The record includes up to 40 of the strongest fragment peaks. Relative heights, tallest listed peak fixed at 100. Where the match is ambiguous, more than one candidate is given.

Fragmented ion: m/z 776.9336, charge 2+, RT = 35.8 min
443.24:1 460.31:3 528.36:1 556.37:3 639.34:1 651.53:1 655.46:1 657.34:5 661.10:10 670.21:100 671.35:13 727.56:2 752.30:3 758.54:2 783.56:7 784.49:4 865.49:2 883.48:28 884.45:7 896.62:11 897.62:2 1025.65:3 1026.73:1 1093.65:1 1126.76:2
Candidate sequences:
1. VDPDTELLPISVVR - 99%
PTMs: none; Elemental formula: C69H117N17O23; Monoisotopic mass: 1551.8508 Da; Precursor error: +1.2 ppm; Backbone bonds with an ion: 7 of 13; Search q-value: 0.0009; Protein match: tRNA (guanine-N(7)-)-methyltransferase (trmB, P9WFY9); Protein positions: 216-229; Neutral mass: 1551.853 Da; Order not shown by the fragments: P3-T5, P9-I10, S11-R14
Peak annotations:
m/z 460.31: y4
m/z 556.37: y5-NH3
m/z 639.34: b6-H2O
m/z 657.34: b6
m/z 661.10: y12-H2O++
m/z 670.21: y12++
m/z 727.56: y13++
m/z 752.30: b7-H2O
m/z 783.56: y7
m/z 784.49: y7 isotope
m/z 865.49: b8-H2O
m/z 883.48: b8
m/z 884.45: b8 isotope
m/z 896.62: y8
m/z 897.62: y8 isotope
m/z 1025.65: y9
m/z 1026.73: y9 isotope
m/z 1093.65: b10

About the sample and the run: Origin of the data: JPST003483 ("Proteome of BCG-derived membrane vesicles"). The analysed material came from Mycobacterium tuberculosis variant bovis BCG. The proteomes of membrane vesicles (extracellular vesicles) from Mycobacterium bovis BCG were compared between two culture conditions: static culture in Sauton's medium, used for vaccine production, and planktonic culture in Mueller-Hinton II broth. Two samples came from each condition. Digestion: trypsin. Mass spectrometer used: LTQ Orbitrap Velos Pro. Fragments were measured at unit resolution, so match them within 0.5 m/z.